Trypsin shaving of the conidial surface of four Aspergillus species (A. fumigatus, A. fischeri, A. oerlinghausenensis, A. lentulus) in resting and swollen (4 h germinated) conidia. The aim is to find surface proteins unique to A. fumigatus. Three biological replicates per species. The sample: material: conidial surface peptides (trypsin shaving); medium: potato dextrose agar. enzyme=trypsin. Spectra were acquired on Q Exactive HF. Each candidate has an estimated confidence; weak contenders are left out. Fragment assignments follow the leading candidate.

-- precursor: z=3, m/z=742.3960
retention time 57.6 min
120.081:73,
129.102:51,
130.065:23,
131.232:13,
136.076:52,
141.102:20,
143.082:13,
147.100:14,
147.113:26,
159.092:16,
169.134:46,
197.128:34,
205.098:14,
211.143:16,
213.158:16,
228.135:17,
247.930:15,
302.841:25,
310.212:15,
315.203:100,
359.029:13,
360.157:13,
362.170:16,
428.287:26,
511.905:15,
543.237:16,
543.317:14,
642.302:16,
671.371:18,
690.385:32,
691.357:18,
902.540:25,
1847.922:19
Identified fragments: y3 at 315.203, immonium F at 120.081, y1-H2O at 129.102, internal-PV-CO at 169.134, internal-PV at 197.128, y6 at 690.385, y4 at 428.287, y1 at 147.113, y8 at 902.540, internal-VQ at 228.135, b6 at 543.237, internal-VFD at 362.170, internal-LP at 211.143, internal-VL at 213.158, b7 at 642.302, internal-PVL at 310.212, y5 at 543.317, b2 at 143.082
Shortlist:
- AAGVEDVQIDEPVLVFDLPAK - 0.90
Elemental formula: C101H161N23O33
Calculated mass: 2224.1627 Da
Precursor mass error: +1.6 ppm
Intensity explained: 66%
Bond coverage: 9 of 20
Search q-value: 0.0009